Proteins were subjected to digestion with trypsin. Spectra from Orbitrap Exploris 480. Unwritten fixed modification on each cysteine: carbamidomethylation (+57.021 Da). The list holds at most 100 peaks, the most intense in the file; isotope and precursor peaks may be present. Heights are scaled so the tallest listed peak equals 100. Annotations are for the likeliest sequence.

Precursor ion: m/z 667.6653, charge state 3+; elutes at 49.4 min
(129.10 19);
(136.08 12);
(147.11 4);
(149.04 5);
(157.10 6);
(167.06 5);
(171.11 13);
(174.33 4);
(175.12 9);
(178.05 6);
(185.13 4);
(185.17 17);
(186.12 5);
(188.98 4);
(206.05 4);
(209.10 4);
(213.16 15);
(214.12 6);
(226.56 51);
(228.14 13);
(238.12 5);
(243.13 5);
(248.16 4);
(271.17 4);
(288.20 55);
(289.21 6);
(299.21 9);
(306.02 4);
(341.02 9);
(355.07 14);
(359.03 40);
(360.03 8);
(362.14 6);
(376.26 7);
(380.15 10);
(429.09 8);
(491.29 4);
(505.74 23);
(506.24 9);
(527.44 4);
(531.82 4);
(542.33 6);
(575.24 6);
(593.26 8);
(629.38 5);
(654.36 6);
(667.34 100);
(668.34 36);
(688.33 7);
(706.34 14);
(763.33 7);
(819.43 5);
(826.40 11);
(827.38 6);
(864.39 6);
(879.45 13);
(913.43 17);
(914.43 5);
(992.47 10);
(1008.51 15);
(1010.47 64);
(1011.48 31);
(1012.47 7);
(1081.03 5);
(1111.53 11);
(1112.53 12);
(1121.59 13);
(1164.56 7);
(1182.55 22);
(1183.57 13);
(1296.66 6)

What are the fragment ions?
y1 147.11; y2 248.16; y3 376.26; y4 491.29; y5 654.36; y7 826.40; y8 913.43; y9 1010.47; y9 2+ 505.74; y10 1111.53; y11 1182.55; b2 171.11; b3 228.14; b7 706.34; b8 819.43; y1-H2O 129.10; y9-H2O 992.47; y11-H2O 1164.56; b7-H2O 688.33; internal GGV 214.12; internal ESY-H2O 362.14; internal ESY 380.15; immonium Y 136.08; y9 2+ isotope 506.24; y8 isotope 914.43; y9 isotope 1011.48; y9 2nd isotope 1012.47; y10 isotope 1112.53

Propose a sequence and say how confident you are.
IGGVESYIATPSGDYDKTK
Conf.: 99%
Other candidates: none in contention

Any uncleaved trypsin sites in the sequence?
Yes, 1: after K17.

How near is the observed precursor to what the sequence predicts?
The m/z calculates to 667.6652, so the error is +0.1 ppm.

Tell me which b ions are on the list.
b2, b3, b7 and b8.